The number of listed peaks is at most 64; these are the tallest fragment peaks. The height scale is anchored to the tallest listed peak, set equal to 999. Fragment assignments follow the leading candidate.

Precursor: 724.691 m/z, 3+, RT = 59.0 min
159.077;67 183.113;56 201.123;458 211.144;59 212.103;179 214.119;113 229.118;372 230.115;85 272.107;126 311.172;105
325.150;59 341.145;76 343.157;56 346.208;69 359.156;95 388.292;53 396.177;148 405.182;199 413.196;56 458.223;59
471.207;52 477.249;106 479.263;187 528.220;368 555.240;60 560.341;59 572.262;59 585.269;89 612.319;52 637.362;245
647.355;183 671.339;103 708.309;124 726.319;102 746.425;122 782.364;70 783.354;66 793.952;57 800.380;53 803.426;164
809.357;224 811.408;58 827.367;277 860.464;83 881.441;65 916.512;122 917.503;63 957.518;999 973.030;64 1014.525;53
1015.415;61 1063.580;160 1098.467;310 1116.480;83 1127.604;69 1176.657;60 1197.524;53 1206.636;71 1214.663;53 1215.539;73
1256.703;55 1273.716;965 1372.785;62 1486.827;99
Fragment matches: 159.08 GT internal, 183.11 TV-H2O internal, 201.12 TV internal, 212.10 PN internal, 214.12 NV internal, 311.17 VPN internal, 346.21 y3, 405.18 b8-H2O++, 413.20 b4, 477.25 y4, 479.26 y9++, 528.22 b5, 612.32 PNVGLM internal, 647.36 y6, 708.31 b7-H2O, 726.32 b7, 746.43 y7, 783.35 b16-NH3++, 809.36 b8-H2O, 827.37 b8, 860.46 y8, 957.52 y9, 1098.47 b11-H2O, 1116.48 b11, 1197.52 b12-H2O, 1214.66 y12, 1215.54 b12
Putative IDs:
1. HGAFDPTTMGTVPNVGLMAQK (99%)
Modified residues: none
Monoisotopic mass: 2171.0503 Da
Share of listed intensity explained: 53%
Bonds covered: 12 of 20
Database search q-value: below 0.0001
Observed mass: 2171.051 Da
Order not shown by the fragments: H1-F4, P6-T7, G10-T11, G16-L17, A19-K21
Likely co-fragmented peptide: VETGAEVNVPLFINEGDKIK, charge 3, m/z 724.72; its peaks: 229.12 b2, 388.29 y3, 458.22 b5, 560.34 y5, 800.38 b8, 803.43 y7, 916.51 y8, 1063.58 y9, 1176.66 y10, 1273.72 y11, 1372.79 y12, 1486.83 y13

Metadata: Organism(s): Maribacter sp. MAR_2009_72. Proteins were subjected to digestion with trypsin. Fragment spectra were generated by HCD and measured on Q Exactive HF.